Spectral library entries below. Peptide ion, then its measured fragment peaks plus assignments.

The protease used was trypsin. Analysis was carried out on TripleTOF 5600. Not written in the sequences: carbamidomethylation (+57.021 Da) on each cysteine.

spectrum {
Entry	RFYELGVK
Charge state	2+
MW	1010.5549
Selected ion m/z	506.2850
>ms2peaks
[751.376:100]
[604.304:50]
[418.242:50]
[261.091:45]
[233.097:45]
[533.270:33]
[263.139:26]
[596.282:23] b4
[766.388:22] b6
[880.418:20]
[104.053:18]
[120.080:16] immonium F
[1302.755:14]
[658.383:13]
[188.075:13]
[837.449:13] y7-H2O
[175.118:12]
[568.292:11] a4
[259.157:10]
[147.113:10] y1
[651.862:10]
[751.409:9]
[408.158:9]
[837.479:9]
[129.102:8] y1-H2O
[862.395:8]
[880.392:8]
[187.145:7]
[865.468:6] b7
[130.085:6] y1-NH3
[401.210:6]
[766.419:6]
[709.369:6] b5
[287.149:6] b2-NH3
[257.165:6]
[658.412:6]
[579.249:5] b4-NH3
[738.370:5]
[249.124:5]
[334.140:5]
[450.208:5] b3-NH3
[416.289:5] y4
[376.192:5]
[467.249:5] b3
[231.115:5]
[734.350:5]
[215.137:4]
[244.095:4]
[880.453:4]
[226.115:4]
[681.370:4] a5
[1012.479:4]
[170.066:4]
[260.089:4]
[738.408:4]
[766.339:4]
[283.149:3]
[749.380:3]
[479.208:3]
[549.283:3]
[219.115:3]
[276.181:3] a2
[604.337:3]
[439.231:3]
[191.116:3]
[244.066:3]
[516.241:3]
[551.814:3]
[603.303:3]
[245.130:3]
[303.200:3] y3
[235.108:3]
[133.060:3]
[215.110:3]
[243.080:3]
[587.281:3]
[341.145:3]
[488.234:3]
[733.356:3]
[158.091:3]
[216.070:3]
[485.274:3]
[323.158:3]
[887.522:3]
[418.268:3]
[751.440:3]
[324.192:2]
[820.440:2]
[799.390:2]
[304.185:2]
[400.230:2]
[882.487:2]
[367.171:2]
[568.268:2]
[422.234:2]
[497.229:2]
[782.359:2]
[786.480:2]
[862.428:2]
[310.173:2]
}
Estimated confidence: 0.95

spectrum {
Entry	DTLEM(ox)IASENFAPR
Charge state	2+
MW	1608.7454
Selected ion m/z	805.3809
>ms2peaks
[1609.751:100] precursor
[891.434:61] y8
[820.396:37] y7
[272.171:29] y2
[1004.522:21] y9
[1151.555:17] y10
[343.209:16] y3
[604.322:13] y5
[1338.579:13] b12
[1591.746:12]
[719.329:11] b6
[606.247:11] b5
[733.364:11] y6
[790.357:9] b7
[892.414:9]
[312.156:9] b3-H2O
[1267.532:8]
[459.209:7] b4
[1280.611:7] y11
[1545.751:5]
[490.279:5] y4
[588.232:5] b5-H2O
[1267.568:5] b11
[719.306:5]
[1338.619:4]
[1087.564:4]
[1004.484:4]
[790.386:4]
[390.174:4]
[1339.603:4]
[330.166:4] b3
[1087.540:3]
[655.328:3] b6-CH4SO
[606.220:3]
[733.338:3]
[701.311:3] b6-H2O
[604.290:3]
[277.085:3] int. EM(ox)
[372.159:3]
[1216.611:3]
[1320.581:3] b12-H2O
[726.369:3] b7-CH4SO
[1120.490:3] b10
[691.333:2] a6
[259.074:2] int. EM(ox)-H2O
[1006.451:2] b9
[719.353:2]
[441.194:2] b4-H2O
[1216.572:2]
[243.132:2] int. LE
[284.159:2]
[877.405:2] b8
[988.425:2] b9-H2O
[1393.657:2] y12
[790.333:2]
[1280.565:2]
[640.794:2] y11 2+
[701.335:2]
[772.364:2] b7-H2O
[873.414:2] y8-H2O
[217.081:2] b2
[233.132:2]
[1006.421:2]
[255.145:2] y2-NH3
[1393.701:2]
[803.334:2]
[1249.517:2] b11-H2O
[1198.571:2]
[431.212:1] a4
[530.232:1]
[873.445:1]
[1087.592:1]
[772.340:1]
[877.384:1]
[1280.626:1]
[443.200:1]
[199.071:1] b2-H2O
[542.238:1]
[1267.484:1]
[175.119:1] y1
[570.222:1]
[874.397:1] y8-NH3
[491.213:1]
[1321.560:1] b12-NH3
[1574.702:1]
[1014.510:1]
[574.284:1]
[1005.556:1]
[1268.599:1]
[859.379:1] b8-H2O
[326.172:1]
[762.375:1] a7
[987.503:1] y9-NH3
[637.338:1]
[1320.630:1]
}
Estimated confidence: 0.99

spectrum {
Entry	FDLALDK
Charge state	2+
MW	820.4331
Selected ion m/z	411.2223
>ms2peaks
[120.079:100] immonium F
[559.349:51] y5
[262.139:45] y2
[263.100:39] b2
[217.095:33]
[366.046:33]
[446.253:33] y4
[674.381:33] y6
[235.107:32] a2
[375.219:32] y3
[120.051:30]
[559.323:30]
[201.122:27] int. DL-CO
[229.115:24] int. DL
[304.014:24]
[300.151:21] int. DLA
[119.047:19]
[200.975:18]
[286.003:18]
[274.002:18]
[334.027:18]
[201.983:15]
[348.046:15]
[674.349:15]
[303.010:13]
[330.020:6]
[365.060:6]
[392.980:6]
}
Estimated confidence: 0.99

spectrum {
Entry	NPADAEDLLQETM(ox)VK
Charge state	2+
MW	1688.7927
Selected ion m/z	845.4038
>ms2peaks
[1689.802:100] precursor
[751.364:6] y6
[398.166:4] b4
[1575.760:4] y14
[864.445:3] y7
[469.206:3] b5
[623.305:3] y5
[939.456:3] b9
[1407.661:3] y12
[826.355:3] b8
[494.269:3] y4
[1092.545:3] y9
[836.408:3] precursor-H2O 2+
[1221.611:3] y10
[1672.760:2]
[1092.583:2]
[266.114:2] b3-NH3
[212.097:2]
[751.381:2]
[1478.729:2] y13
[864.475:2]
[1292.688:2]
[283.140:2] b3
[393.220:2] y3
[1407.691:2]
[1292.633:2] y11
[1221.648:2]
[733.362:2] y6-H2O
[393.206:2]
[977.544:2] y8
[977.513:2]
[713.276:2] b7
[284.118:1]
[246.180:1] y2
[364.115:1]
[1067.523:1]
[212.109:1]
[381.142:1] b4-NH3
[452.177:1] b5-NH3
[581.230:1] b6-NH3
[1228.640:1] y11-CH4SO
[842.714:1]
[808.364:1]
[1297.651:1]
[430.266:1] y4-CH4SO
[1196.561:1] b11
[147.110:1] y1
[598.236:1] b6
[687.371:1] y6-CH4SO
[670.337:1]
[809.326:1] b8-NH3
}
Estimated confidence: 0.99

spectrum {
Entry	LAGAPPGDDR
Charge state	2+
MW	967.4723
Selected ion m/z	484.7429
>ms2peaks
[656.300:100] y6
[242.148:46] b3
[328.655:36] y6 2+
[290.146:32] y2
[559.255:27]
[313.185:26] b4
[784.362:23] y8
[968.468:23]
[784.346:21]
[855.398:21] y9
[559.241:17]
[175.119:16] y1
[784.385:16]
[968.501:14]
[285.195:14]
[157.137:13] a2
[185.129:13] b2
[638.274:11]
[385.138:9] int. PGDD
[499.221:8]
[559.248:8] y5
[270.104:7]
[638.302:7]
[273.120:6] y2-NH3
[367.152:6]
[462.200:6] y4
[482.187:5] int. PPGDD
[784.316:5]
[500.199:5]
[542.228:5] y5-NH3
[727.335:4] y7
[596.270:4]
[620.270:4]
[226.120:3] int. GAP
[541.226:3]
[622.320:2]
[578.304:2]
[614.380:2]
[781.843:2]
[597.247:2]
[632.344:2]
[710.313:2] y7-NH3
[788.408:2]
[868.432:2]
}
Estimated confidence: 0.99